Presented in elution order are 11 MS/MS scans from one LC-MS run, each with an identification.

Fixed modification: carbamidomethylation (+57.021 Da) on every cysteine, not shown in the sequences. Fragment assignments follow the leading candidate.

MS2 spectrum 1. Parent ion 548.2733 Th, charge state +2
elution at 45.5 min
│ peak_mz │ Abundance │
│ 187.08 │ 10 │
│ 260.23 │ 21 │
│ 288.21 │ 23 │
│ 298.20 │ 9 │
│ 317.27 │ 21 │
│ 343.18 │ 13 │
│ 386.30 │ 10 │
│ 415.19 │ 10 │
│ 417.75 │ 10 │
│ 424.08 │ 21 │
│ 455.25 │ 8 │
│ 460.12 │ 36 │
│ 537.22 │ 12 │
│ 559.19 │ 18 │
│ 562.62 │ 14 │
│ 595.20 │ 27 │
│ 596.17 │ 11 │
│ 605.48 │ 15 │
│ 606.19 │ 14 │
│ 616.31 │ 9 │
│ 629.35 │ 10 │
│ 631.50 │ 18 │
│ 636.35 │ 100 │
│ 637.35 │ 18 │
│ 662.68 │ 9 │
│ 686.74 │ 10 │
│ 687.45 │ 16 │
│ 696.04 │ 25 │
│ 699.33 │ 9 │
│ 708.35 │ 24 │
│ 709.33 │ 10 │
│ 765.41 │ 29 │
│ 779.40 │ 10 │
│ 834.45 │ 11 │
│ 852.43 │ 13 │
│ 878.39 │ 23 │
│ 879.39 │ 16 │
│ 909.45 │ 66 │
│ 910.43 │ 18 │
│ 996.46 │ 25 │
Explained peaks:
- 317.27: y3
- 537.22: y5
- 636.35: y6
- 765.41: y7
- 852.43: y8
- 909.45: y9
- 455.25: y9^2
- 996.46: y10
- 187.08: b2
- 460.12: b5
- 559.19: b6
- 616.31: b7
- 779.40: b8
- 834.45: y8-H2O
- 637.35: y6 iso1
- 910.43: y9 iso1
Likeliest peptide: VSGSEVGYAAR
Conf.: very strong

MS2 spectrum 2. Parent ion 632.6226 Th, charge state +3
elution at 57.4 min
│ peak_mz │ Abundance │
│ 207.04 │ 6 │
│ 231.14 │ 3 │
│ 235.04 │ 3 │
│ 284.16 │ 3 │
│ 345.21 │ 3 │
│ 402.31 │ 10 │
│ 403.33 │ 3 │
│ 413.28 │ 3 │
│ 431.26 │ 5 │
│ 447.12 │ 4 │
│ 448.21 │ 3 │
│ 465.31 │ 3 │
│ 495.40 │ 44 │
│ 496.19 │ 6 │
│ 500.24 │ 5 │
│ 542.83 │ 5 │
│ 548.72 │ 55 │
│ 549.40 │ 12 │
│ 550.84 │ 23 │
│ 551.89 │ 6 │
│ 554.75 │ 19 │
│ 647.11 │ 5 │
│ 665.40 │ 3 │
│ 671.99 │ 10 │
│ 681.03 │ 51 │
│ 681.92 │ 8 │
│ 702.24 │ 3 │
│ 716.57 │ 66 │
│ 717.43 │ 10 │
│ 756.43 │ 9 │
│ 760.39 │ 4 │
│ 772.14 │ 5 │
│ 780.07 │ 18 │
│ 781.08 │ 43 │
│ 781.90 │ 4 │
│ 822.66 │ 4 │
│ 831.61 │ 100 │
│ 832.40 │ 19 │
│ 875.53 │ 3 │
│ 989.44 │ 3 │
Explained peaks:
- 989.44: y8
- 495.40: y8^2
- 681.03: y11^2
- 716.57: y12^2
- 781.08: y13^2
- 831.61: y14^2
- 554.75: y14^3
- 235.04: b2
- 465.31: b4
- 665.40: b6
- 550.84: y9-H2O^2
- 671.99: y11-H2O^2
- 760.39: b7-H2O
- 207.04: a2
Likeliest peptide: SFTEAEIEPQAHEHDR
Conf.: strong

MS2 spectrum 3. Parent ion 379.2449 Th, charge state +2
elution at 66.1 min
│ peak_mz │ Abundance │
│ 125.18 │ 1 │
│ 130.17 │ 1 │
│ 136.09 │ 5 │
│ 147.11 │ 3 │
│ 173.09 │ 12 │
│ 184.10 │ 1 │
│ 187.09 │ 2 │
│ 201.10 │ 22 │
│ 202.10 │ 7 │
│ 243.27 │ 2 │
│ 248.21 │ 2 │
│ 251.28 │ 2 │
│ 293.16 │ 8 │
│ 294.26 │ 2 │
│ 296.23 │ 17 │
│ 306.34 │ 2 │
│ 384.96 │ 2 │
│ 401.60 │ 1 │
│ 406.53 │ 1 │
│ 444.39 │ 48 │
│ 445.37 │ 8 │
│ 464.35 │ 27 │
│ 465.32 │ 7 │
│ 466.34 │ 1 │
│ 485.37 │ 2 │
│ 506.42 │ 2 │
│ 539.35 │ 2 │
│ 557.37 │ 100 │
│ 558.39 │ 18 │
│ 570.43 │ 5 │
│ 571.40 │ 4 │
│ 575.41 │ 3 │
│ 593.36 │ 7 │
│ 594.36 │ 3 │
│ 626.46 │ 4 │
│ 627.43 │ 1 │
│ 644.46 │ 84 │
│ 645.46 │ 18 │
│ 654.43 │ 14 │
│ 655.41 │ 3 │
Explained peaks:
- 147.11: y1
- 248.21: y2
- 444.39: y4
- 557.37: y5
- 644.46: y6
- 201.10: b2
- 626.46: y6-H2O
- 296.23: b3-H2O
- 593.36: b6-H2O
- 173.09: a2
- 445.37: y4 iso1
- 558.39: y5 iso1
- 645.46: y6 iso1
Likeliest peptide: ISLPVTK
Conf.: very strong

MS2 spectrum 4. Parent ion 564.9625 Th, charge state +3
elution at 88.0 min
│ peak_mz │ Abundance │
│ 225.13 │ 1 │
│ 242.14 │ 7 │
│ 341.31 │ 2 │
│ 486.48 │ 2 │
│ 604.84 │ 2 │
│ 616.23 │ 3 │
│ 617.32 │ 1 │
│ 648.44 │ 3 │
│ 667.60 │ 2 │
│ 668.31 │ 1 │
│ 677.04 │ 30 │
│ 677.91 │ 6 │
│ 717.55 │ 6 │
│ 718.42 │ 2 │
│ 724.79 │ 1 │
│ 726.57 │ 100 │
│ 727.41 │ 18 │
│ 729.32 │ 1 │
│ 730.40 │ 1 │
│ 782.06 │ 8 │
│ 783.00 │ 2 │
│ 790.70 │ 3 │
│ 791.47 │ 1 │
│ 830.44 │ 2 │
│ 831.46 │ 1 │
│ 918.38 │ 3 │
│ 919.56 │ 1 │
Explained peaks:
- 616.23: y5
- 830.44: y7
- 648.44: y11^2
- 677.04: y12^2
- 726.57: y13^2
- 790.70: y14^2
- 242.14: b2
- 717.55: y13-H2O^2
- 617.32: y5 iso1
- 831.46: y7 iso1
Likeliest peptide: LQVGSQSYTIFNAHK
Conf.: very strong

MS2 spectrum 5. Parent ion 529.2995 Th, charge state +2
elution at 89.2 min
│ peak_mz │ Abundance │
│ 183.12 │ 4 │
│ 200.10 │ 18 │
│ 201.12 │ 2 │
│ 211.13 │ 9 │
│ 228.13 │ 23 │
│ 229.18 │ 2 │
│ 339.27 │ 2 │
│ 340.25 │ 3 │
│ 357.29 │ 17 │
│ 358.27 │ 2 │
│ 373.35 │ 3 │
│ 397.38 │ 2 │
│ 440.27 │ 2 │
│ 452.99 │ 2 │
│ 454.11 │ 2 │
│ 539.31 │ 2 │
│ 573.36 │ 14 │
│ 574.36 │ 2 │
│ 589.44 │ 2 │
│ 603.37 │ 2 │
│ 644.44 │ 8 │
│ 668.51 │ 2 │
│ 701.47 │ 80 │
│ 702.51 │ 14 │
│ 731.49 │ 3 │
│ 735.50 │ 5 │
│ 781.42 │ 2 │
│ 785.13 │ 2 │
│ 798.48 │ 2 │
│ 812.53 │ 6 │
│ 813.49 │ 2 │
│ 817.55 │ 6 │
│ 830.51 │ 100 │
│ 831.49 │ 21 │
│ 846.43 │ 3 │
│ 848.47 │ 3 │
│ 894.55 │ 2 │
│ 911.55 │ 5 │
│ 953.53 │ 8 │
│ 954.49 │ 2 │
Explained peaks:
- 373.35: y3
- 573.36: y5
- 644.44: y6
- 701.47: y7
- 830.51: y8
- 228.13: b2
- 357.29: b3
- 798.48: b8
- 911.55: b9
- 812.53: y8-H2O
- 211.13: b2-NH3
- 339.27: b3-H2O
- 340.25: b3-NH3
- 539.31: b6-NH3
- 781.42: b8-NH3
- 894.55: b9-NH3
- 200.10: a2
- 358.27: b3 iso1
- 574.36: y5 iso1
- 702.51: y7 iso1
- 831.49: y8 iso1
Likeliest peptide: NLEGAAELIK
Conf.: very strong

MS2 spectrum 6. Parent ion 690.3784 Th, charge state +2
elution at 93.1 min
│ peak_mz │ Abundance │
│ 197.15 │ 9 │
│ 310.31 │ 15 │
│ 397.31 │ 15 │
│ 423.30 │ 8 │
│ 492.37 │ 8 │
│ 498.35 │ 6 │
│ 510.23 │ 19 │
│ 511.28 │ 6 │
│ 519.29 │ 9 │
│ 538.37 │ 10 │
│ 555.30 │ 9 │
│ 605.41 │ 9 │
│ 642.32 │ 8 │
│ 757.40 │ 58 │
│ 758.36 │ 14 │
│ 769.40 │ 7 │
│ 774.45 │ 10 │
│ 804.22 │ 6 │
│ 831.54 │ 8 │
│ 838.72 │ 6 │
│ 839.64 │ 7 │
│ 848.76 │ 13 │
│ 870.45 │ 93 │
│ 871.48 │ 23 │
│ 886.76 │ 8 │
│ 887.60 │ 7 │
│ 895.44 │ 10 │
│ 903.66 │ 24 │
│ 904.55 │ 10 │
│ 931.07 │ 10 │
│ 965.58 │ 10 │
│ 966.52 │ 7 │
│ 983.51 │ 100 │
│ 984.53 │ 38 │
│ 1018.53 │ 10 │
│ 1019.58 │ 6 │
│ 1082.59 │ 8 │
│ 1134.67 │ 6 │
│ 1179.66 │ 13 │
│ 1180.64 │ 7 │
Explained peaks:
- 310.31: y2
- 498.35: y4
- 555.30: y5
- 642.32: y6
- 757.40: y7
- 870.45: y8
- 983.51: y9
- 1082.59: y10
- 1179.66: y11
- 510.23: b5
- 538.37: y5-NH3
- 492.37: b5-H2O
- 605.41: b6-H2O
- 965.58: b10-H2O
- 397.31: b4 or y3
- 511.28: b5 iso1
- 758.36: y7 iso1
- 871.48: y8 iso1
- 984.53: y9 iso1
- 1180.64: y11 iso1
Likeliest peptide: LSPVIIDSGTSYK
Conf.: very strong

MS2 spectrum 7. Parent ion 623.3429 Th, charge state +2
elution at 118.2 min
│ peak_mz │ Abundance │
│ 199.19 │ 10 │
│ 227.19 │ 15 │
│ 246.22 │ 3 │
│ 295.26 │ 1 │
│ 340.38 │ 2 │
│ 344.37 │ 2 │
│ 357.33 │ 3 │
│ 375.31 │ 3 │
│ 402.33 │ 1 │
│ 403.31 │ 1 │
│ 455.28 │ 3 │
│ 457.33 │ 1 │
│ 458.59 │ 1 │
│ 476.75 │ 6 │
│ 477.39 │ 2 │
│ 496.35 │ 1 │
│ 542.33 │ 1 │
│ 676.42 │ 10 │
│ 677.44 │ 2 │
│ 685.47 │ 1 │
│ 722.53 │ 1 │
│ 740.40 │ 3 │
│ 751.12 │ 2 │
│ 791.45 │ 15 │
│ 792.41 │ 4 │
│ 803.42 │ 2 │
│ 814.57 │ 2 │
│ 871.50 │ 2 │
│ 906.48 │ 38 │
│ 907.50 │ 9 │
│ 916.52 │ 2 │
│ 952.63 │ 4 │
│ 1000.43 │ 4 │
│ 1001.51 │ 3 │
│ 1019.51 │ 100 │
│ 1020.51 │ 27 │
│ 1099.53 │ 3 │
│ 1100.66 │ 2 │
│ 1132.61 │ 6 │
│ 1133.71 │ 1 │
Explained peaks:
- 246.22: y2
- 375.31: y3
- 676.42: y6
- 791.45: y7
- 906.48: y8
- 1019.51: y9
- 1132.61: y10
- 227.19: b2
- 340.38: b3
- 455.28: b4
- 740.40: b7
- 871.50: b8
- 1000.43: b9
- 1099.53: b10
- 357.33: y3-H2O
- 199.19: a2
- 677.44: y6 iso1
- 792.41: y7 iso1
- 907.50: y8 iso1
- 1020.51: y9 iso1
- 1100.66: b10 iso1
- 1133.71: y10 iso1
Likeliest peptide: ILLDDGLMEVK
Conf.: very strong

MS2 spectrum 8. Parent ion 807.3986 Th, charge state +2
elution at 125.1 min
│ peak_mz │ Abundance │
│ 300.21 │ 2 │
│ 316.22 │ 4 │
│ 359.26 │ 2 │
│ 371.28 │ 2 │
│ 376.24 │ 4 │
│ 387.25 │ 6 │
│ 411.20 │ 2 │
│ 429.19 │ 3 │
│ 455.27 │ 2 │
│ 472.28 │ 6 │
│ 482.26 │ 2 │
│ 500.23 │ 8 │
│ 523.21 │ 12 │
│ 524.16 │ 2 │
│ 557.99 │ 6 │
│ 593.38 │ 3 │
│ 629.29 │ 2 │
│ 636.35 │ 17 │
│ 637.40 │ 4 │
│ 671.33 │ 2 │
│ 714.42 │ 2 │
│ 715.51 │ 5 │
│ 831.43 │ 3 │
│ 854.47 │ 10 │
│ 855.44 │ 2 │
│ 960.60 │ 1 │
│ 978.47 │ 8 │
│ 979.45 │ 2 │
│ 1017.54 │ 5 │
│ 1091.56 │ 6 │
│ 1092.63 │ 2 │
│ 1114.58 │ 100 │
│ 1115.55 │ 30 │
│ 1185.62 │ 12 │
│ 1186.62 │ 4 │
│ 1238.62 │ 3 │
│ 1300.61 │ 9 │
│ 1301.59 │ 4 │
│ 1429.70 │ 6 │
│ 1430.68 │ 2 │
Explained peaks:
- 376.24: y3
- 523.21: y4
- 636.35: y5
- 854.47: y7
- 1017.54: y8
- 1114.58: y9
- 557.99: y9^2
- 1185.62: y10
- 593.38: y10^2
- 1300.61: y11
- 1429.70: y12
- 715.51: y12^2
- 429.19: b4
- 500.23: b5
- 831.43: b8
- 978.47: b9
- 1091.56: b10
- 1238.62: b11
- 411.20: b4-H2O
- 482.26: b5-H2O
- 472.28: a5
- 524.16: y4 iso1
- 637.40: y5 iso1
- 855.44: y7 iso1
- 979.45: b9 iso1
- 1092.63: b10 iso1
- 1115.55: y9 iso1
- 1186.62: y10 iso1
- 1301.59: y11 iso1
- 1430.68: y12 iso1
Likeliest peptide: IAEDAPYAFLFNDK
Conf.: very strong

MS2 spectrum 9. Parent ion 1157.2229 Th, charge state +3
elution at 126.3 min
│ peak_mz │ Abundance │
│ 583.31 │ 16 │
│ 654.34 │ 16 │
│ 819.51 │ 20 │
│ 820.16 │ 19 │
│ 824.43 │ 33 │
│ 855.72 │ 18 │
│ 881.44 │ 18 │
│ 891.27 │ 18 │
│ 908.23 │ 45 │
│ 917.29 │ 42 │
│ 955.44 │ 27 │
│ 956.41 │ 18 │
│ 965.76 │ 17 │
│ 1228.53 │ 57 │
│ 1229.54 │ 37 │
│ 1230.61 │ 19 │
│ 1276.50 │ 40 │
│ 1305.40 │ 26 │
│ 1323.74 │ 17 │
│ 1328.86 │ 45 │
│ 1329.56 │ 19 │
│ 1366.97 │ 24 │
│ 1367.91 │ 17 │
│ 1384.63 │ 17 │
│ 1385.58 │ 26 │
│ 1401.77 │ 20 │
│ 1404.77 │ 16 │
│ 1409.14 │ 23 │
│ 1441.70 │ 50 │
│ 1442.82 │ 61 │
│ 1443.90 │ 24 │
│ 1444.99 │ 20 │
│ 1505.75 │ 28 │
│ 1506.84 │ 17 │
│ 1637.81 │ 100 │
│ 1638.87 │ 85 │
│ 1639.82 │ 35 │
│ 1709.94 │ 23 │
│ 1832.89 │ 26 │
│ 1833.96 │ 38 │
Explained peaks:
- 583.31: y5
- 654.34: y6
- 824.43: y8
- 955.44: y9
- 1228.53: y12
- 1384.63: y14
- 1441.70: y15
- 1637.81: y17
- 819.51: y17^2
- 1401.77: y28^2
- 1505.75: b15
- 881.44: b17^2
- 1832.89: b18
- 917.29: b18^2
- 965.76: b19^2
- 1323.74: b27^2
- 1409.14: b29^2
- 956.41: y9 iso1
- 1229.54: y12 iso1
- 1506.84: b15 iso1
- 1638.87: y17 iso1
Likeliest peptide: GFGSGFDGHPFNATIQQAPVGGVSSVMGLAADYSK
Conf.: strong

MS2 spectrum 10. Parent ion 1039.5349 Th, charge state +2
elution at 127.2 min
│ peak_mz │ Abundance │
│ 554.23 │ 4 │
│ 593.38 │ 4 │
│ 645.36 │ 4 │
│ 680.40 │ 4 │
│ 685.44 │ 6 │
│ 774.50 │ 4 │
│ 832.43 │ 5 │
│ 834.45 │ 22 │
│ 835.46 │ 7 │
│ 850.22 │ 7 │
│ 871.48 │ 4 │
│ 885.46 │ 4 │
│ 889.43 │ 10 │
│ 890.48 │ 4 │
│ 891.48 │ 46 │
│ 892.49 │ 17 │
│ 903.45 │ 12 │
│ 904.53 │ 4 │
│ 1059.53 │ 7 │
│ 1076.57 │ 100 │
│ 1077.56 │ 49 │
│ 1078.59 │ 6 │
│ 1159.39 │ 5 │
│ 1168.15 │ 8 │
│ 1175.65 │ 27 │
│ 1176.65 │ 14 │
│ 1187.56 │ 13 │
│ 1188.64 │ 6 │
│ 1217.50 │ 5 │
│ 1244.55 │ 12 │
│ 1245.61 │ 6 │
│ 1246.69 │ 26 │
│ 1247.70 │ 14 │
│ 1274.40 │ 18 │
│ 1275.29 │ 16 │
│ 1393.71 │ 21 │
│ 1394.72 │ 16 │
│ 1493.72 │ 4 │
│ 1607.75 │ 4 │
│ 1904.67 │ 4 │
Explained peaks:
- 593.38: y5
- 680.40: y6
- 834.45: y8
- 891.48: y9
- 1076.57: y11
- 1175.65: y12
- 1246.69: y13
- 1393.71: y14
- 1607.75: y16
- 685.44: b6
- 832.43: b7
- 903.45: b8
- 1187.56: b11
- 1244.55: b12
- 885.46: b8-H2O
- 835.46: y8 iso1
- 892.49: y9 iso1
- 904.53: b8 iso1
- 1077.56: y11 iso1
- 1176.65: y12 iso1
- 1188.64: b11 iso1
- 1245.61: b12 iso1
- 1247.70: y13 iso1
- 1394.72: y14 iso1
Likeliest peptide: LEDIDVFAVGQGPGSFTGIR
Conf.: very strong

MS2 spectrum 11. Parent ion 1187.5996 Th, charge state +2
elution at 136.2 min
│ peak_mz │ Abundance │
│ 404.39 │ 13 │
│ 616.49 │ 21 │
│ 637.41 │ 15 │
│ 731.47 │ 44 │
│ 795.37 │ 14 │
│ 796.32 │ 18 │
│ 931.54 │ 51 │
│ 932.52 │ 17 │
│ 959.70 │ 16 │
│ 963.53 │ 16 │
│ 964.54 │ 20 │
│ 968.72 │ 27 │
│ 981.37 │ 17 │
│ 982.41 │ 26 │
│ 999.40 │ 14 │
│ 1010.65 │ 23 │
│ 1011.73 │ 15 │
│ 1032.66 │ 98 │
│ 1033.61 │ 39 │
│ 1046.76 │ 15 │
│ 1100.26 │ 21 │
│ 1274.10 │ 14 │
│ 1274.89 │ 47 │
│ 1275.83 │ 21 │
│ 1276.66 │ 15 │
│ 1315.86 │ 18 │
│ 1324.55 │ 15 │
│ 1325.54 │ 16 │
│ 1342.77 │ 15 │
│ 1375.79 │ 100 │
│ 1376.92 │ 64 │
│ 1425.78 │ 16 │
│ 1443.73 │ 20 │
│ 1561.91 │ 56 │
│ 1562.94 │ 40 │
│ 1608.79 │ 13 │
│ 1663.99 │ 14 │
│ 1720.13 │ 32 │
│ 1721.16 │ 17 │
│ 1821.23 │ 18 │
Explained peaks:
- 404.39: y4
- 616.49: y6
- 731.47: y7
- 931.54: y9
- 1032.66: y10
- 1274.89: y12
- 1375.79: y13
- 1561.91: y14
- 1720.13: y16
- 1821.23: y17
- 999.40: b8
- 1342.77: b11
- 1443.73: b12
- 637.41: b5-H2O
- 795.37: b7-H2O
- 796.32: b7-NH3
- 981.37: b8-H2O
- 982.41: b8-NH3
- 1324.55: b11-H2O
- 1325.54: b11-NH3
- 1425.78: b12-H2O
- 932.52: y9 iso1
- 1033.61: y10 iso1
- 1275.83: y12 iso1
- 1376.92: y13 iso1
- 1562.94: y14 iso1
- 1721.16: y16 iso1
Likeliest peptide: EYFNTGTWTEITSLDIVSLGK
Conf.: very strong

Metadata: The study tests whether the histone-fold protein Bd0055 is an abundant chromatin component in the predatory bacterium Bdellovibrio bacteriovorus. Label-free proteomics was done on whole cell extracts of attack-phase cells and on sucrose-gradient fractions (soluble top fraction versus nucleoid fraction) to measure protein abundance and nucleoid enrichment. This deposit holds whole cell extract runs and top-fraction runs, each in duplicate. Experimental condition: organism: Bdellovibrio bacteriovorus; material: cells; extract: sucrose gradient top fraction (soluble cytosolic proteins); method: LTQ Orbitrap Velos, CID, 120 min stepped gradient. Proteins were subjected to digestion with trypsin. Tandem mass spectra were obtained by CID. Expect fragment mass errors of up to 0.5 m/z.